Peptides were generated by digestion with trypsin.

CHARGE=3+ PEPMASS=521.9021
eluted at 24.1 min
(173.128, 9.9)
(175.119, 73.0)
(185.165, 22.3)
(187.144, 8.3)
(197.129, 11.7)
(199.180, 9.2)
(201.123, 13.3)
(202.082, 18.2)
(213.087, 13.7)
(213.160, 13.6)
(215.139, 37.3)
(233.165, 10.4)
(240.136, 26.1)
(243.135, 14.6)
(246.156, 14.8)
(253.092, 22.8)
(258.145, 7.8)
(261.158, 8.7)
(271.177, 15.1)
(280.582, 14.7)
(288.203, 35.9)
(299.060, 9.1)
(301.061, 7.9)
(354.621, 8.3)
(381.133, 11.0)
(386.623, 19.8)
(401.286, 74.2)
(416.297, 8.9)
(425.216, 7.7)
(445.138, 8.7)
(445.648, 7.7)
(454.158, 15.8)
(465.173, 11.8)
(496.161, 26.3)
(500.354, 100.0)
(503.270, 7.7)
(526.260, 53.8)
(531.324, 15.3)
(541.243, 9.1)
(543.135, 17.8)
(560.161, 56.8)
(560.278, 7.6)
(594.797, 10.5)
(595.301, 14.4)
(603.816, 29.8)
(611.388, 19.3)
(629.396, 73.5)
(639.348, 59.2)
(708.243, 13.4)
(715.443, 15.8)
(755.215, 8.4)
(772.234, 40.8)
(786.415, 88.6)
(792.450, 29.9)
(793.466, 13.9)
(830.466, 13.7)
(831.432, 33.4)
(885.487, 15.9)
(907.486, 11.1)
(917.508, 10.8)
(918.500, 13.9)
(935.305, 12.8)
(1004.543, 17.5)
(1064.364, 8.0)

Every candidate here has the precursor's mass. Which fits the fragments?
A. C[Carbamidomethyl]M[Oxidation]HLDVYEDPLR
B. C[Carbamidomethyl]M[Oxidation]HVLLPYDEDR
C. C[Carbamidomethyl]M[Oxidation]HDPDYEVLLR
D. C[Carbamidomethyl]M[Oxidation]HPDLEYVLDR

C
Tally of matched b and y ions: 4 for A, 3 for B, 16 for C and 4 for D.

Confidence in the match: near certain, 98%
Identified fragments: y1 175.12; y2 288.20; y3 401.29; y4 500.35; y5 629.40; y6 792.45; y7 907.49; y8 1004.54; y9++ 560.28; b3 445.14; b4 560.16; b4++ 280.58; b6 772.23; b6++ 386.62; b7 935.31; b8 1064.36; y2-NH3 271.18; y5-H2O 611.39; b3-CH4SO 381.13; b4-CH4SO 496.16; b6-CH4SO 708.24; int VL-CO 185.17; int DP 213.09; int VL 213.16; int HD 253.09; int HDPD 465.17
Likely also present: GTVFLTSYR, charge 2, m/z 522.28; its peaks: b3 258.15; y3 425.22; y4 526.26; y5 639.35; y6 786.42; y7 885.49